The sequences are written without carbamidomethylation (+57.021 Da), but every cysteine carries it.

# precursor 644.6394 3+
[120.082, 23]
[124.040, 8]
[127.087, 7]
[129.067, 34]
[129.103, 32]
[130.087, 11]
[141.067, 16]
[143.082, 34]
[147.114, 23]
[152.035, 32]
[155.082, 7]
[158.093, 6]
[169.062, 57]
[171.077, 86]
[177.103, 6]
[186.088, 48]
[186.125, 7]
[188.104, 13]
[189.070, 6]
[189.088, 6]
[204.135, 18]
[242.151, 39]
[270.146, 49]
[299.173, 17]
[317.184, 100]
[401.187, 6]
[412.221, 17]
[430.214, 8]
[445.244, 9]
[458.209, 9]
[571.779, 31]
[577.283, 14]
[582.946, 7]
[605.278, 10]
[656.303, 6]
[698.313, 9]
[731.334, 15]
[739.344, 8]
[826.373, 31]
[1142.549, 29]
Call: GQP(+15.99)GVMGFP(+15.99)GP(+15.99)KGNDGAP(+15.99)GK - 40%; anything else - 60%
Observed mass: 1930.896 Da
Ions assigned: 120.082 immonium F, 129.067 int. GA, 129.103 y1-18, 130.087 y1-17, 143.082 int. P(+15.99)G-28, 147.114 y1, 158.093 a2, 169.062 b2-17, 171.077 int. P(+15.99)G, 186.088 b2, 186.125 y2-18, 189.070 int. MG, 204.135 y2, 242.151 int. P(+15.99)K, 270.146 int. P(+15.99)GV, 299.173 y3-18, 317.184 y3, 401.187 int. P(+15.99)GVM, 412.221 int. P(+15.99)GP(+15.99)K, 430.214 y9(2+), 445.244 y5, 458.209 int. P(+15.99)GVMG, 571.779 y12(2+), 582.946 y18(3+), 605.278 int. P(+15.99)GVMGF, 656.303 y7-18, 731.334 y8, 739.344 y15(2+), 1142.549 y12

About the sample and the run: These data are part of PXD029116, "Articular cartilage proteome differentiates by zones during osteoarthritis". The material is from Homo sapiens. Protease used: trypsin. Spectrometer: Q Exactive.